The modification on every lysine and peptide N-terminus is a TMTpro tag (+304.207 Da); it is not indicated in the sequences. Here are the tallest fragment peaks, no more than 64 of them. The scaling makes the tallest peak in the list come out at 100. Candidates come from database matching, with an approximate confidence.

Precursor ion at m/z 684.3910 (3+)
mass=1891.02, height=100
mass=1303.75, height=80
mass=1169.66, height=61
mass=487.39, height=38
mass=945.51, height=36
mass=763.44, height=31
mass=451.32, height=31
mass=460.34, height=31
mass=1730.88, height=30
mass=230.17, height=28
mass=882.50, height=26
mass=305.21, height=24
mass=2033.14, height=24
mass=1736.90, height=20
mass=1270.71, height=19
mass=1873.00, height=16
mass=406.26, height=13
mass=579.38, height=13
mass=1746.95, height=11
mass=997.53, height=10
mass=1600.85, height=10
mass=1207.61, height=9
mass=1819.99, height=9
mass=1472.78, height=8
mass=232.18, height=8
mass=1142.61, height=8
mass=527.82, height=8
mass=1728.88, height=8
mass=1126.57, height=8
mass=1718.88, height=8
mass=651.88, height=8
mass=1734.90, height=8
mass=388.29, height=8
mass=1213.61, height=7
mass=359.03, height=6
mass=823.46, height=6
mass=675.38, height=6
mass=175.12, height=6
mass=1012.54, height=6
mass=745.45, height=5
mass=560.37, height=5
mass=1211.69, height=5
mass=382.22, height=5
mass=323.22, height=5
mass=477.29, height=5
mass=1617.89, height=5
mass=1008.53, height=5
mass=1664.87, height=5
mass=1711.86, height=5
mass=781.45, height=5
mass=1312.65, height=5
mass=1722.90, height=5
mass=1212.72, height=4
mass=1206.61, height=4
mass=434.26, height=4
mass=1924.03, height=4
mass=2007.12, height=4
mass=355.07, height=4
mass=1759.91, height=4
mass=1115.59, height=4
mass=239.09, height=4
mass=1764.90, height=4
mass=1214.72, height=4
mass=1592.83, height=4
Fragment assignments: 451.32 = y1 +K | 579.38 = y2 +Q | 781.45 = y3 +W[+15.9949] | 882.50 = y4 +T | 997.53 = y5 +D | 1126.57 = y6 +E | 823.46 = y8^2+ +SK | 406.26 = b1 +T | 527.82 = b4^2+ +SKE | 1169.66 = b5 +D | 1270.71 = b6 +T | 1472.78 = b7 +W[+15.9949] | 1600.85 = b8 +Q | 763.44 = y3-H2O | 305.21 = cleaved tag
Candidate: TSKEDTW[+15.9949]QK
How sure: fairly confident
Alternatives: nothing close
Formula: C72[13C]21H150N16[15N]6O28
Theoretical neutral mass: 2050.1517 Da
Backbone bonds with an ion: 7 of 8
From protein: Chymase (Cma1, P21844)
Residues: 82-90

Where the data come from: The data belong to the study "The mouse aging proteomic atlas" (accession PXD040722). Sample: Mus musculus. The sample: strain: C57BL/6J; genotype: wild type; mixed in run: ages 6, 15, 24 and 30 months. Enzymatic digestion was performed using trypsin. Run on Orbitrap Fusion Lumos.